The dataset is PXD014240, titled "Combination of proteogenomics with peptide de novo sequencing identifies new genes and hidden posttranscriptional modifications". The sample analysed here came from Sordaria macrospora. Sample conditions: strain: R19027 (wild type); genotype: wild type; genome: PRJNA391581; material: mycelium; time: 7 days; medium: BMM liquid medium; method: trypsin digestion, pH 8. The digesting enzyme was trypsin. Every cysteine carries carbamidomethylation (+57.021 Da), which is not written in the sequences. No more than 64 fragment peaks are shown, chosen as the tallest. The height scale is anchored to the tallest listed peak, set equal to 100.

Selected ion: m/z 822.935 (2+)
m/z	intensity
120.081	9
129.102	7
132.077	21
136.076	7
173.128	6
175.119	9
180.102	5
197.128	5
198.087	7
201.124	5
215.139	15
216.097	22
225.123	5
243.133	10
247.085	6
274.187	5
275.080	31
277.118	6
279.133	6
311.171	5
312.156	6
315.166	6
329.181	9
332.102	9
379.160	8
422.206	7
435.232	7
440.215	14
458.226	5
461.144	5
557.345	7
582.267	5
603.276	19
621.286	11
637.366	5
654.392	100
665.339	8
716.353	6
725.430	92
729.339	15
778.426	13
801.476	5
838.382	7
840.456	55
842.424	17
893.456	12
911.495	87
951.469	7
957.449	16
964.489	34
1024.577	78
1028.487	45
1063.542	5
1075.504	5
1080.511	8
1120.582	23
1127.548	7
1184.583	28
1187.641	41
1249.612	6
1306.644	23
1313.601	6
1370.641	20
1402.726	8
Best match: ELSQYLADAPPSVVR
Reliability: 99%
Theoretical neutral mass: 1643.8519 Da | Cleavages seen: 10 of 14 | Cleavage: one end was not made by the enzyme | Order not shown by the fragments: E1-L2, S3-Q4, P11-V13
Ion assignments: 175.119 = y1 +R | 274.187 = y2 +V | 557.345 = y5 +PSV | 654.392 = y6 +P | 725.430 = y7 +A | 840.456 = y8 +D | 911.495 = y9 +A | 1024.577 = y10 +L | 1187.641 = y11 +Y | 1402.726 = y13 +SQ | 243.133 = b2 +EL | 458.226 = b4 +SQ | 621.286 = b5 +Y | 637.366 = y6-NH3 | 225.123 = b2-H2O | 312.156 = b3-H2O | 440.215 = b4-H2O | 603.276 = b5-H2O | 215.139 = a2 | 173.128 = int LS-CO | 198.087 = int SQ-H2O | 201.124 = int LS | 216.097 = int SQ | 311.171 = int LSQ-H2O | 329.181 = int LSQ | 379.160 = int SQY | 136.076 = Imm-Y